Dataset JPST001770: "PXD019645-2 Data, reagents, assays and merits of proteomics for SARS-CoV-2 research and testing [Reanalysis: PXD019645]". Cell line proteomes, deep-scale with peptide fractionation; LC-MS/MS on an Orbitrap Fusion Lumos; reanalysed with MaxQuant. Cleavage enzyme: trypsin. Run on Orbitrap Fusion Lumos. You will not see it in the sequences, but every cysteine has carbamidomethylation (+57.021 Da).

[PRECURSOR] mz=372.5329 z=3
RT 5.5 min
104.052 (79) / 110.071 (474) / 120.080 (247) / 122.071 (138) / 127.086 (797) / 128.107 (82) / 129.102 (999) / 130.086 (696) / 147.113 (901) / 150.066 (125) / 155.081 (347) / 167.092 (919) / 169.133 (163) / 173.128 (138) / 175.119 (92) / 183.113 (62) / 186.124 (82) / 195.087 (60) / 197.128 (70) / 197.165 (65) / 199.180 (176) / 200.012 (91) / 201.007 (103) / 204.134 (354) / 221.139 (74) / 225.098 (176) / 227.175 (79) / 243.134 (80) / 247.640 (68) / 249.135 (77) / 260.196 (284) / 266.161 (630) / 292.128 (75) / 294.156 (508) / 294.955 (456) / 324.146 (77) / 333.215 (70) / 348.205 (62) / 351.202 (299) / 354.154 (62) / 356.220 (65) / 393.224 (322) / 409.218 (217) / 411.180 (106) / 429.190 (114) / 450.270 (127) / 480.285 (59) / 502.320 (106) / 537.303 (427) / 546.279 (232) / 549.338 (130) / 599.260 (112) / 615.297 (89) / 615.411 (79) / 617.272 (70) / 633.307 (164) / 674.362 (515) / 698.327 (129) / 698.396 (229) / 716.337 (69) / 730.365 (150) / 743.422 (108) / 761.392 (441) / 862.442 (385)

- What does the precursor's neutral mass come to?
  1114.577 Da. Working: subtract the proton mass 1.00728 from the m/z, then multiply by 3.

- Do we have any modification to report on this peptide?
  No modifications to list.

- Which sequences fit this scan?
  GPVTSHGFSVK (firm)

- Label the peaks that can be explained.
  110.071  imm H
120.080  imm F
127.086  a2
129.102  y1-H2O
130.086  y1-NH3
147.113  y1
155.081  b2
292.128  int. GFS
333.215  y3
429.190  int. SHGF
480.285  y4
537.303  y5
674.362  y6
761.392  y7
862.442  y8

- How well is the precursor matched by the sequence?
  The calculated m/z is 372.5330, so the error is -0.2 ppm.